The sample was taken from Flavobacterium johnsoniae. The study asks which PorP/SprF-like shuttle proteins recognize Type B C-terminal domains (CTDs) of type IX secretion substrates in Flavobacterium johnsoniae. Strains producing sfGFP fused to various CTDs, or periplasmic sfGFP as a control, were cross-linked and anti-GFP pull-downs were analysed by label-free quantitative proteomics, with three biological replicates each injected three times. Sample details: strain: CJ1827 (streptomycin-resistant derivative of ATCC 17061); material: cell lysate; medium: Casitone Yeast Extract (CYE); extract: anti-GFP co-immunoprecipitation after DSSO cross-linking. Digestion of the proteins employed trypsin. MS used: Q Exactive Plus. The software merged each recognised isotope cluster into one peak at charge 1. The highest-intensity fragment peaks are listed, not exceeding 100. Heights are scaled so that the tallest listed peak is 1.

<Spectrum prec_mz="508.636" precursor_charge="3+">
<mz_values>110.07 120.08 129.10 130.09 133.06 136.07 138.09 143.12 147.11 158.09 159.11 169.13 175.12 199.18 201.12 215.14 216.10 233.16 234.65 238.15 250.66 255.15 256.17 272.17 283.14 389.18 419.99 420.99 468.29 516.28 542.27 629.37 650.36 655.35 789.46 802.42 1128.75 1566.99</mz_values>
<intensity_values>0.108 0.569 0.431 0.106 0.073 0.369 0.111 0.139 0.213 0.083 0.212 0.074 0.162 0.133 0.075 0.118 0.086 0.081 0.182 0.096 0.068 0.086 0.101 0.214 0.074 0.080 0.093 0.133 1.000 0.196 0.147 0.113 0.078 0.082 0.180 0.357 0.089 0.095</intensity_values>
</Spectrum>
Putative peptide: TKPFPASTLIPVPR [60%]
Precursor neutral mass: 1522.886 Da
Fragment assignments: 175.12: y1+, 272.17: y2+, 468.29: y4+, 234.65: y4++, 158.09: y1-NH3+, 255.15: y2-NH3+, 120.08: imm(F)